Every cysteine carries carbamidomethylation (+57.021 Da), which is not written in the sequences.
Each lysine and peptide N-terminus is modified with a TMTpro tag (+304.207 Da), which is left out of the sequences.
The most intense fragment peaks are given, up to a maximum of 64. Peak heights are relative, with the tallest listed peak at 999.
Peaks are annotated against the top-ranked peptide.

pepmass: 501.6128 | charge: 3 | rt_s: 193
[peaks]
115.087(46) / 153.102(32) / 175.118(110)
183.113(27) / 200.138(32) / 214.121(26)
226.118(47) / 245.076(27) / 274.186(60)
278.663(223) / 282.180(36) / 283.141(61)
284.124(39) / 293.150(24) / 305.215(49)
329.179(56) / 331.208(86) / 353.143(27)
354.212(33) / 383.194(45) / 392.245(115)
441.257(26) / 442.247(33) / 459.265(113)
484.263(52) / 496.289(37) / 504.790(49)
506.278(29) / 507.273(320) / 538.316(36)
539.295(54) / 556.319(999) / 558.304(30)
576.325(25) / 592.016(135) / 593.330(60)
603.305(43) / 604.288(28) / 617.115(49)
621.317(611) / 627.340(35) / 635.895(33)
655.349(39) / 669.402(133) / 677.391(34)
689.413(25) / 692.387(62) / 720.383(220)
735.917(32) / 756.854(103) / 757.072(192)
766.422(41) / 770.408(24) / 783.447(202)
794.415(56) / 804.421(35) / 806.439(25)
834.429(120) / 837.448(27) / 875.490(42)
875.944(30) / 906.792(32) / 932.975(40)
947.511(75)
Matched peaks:
y1 +R 175.118
y2 +V 274.186
y3 +G 331.208
y4 +Q 459.265
y5 +P 556.319
y5^2+ 278.663
y6 +L 669.402
y7 +N 783.447
b1 +S 392.245
b2 +D 507.273
b3 +N 621.317
b4 +V 720.383
b5 +N 834.429
b6 +L 947.511
y4-H2O 441.257
y5-NH3 539.295
y7-NH3 766.422
b3-H2O 603.305
b3-NH3 604.288
a4 692.387
PQ internal 226.118
PQG internal 283.141
tag ion 305.215
Sequence: SDNVNLPQGVR
Est. probability: 0.99
Could also be: none
Modifications: only the fixed ones | Precursor error: -0.5 ppm | Intensity explained: 68% | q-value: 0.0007 | Peptide ends: one end was not made by the enzyme | Order not fixed by the main ion series: none

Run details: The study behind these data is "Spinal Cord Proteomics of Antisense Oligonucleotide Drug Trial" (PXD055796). Sample from Homo sapiens. Sample conditions: run type: fraction series; material: spinal cord tissue; extract: high-pH reversed-phase peptide fraction; fraction: 60. Enzymatic digestion was performed using trypsin. Spectra were acquired by HCD fragmentation; the instrument was Orbitrap Astral.